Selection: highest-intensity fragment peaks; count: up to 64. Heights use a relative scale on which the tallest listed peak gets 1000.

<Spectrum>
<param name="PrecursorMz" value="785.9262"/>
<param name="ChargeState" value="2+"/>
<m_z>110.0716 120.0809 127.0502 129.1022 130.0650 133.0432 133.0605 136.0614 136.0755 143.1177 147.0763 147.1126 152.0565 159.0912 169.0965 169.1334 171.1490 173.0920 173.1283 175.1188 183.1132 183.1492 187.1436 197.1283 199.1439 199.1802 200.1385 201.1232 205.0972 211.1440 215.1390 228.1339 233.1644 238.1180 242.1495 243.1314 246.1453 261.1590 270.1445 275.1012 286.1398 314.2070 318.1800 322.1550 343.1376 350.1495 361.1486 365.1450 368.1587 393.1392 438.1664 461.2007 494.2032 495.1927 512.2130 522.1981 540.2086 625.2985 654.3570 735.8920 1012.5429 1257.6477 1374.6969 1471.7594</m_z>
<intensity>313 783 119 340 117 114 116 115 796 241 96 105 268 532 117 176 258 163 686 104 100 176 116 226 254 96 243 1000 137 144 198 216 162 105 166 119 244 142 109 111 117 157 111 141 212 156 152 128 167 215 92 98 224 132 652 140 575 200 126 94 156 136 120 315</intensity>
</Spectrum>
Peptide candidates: {"SLLSSASATVGHGLTAV": "tentative"}
Neutral mass: 1569.838 Da
Marked peaks: 201.1232 b(2); 173.1283 a(2); 110.0716 H immonium; 314.2070 b(3); 1012.5429 y(11); 1257.6477 y(14); 654.3570 y(7); 183.1132 b(2)-H2O

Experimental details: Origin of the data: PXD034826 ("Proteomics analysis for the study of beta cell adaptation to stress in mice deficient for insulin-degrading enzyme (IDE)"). Organism of origin: Mus musculus. Islets (~100 per mouse) lysed in RIPA, ethanol-precipitated, reduced/alkylated (TCEP/CAA), trypsin digested; nanoLC on 50 cm C18 column, 180 min gradient, Q Exactive Plus, top-10 data-dependent HCD, triplicate injections. Sample conditions: strain: NOD; material: pancreatic islets. Protease used: trypsin. Charge deconvolution was applied to those fragments whose charge was readable.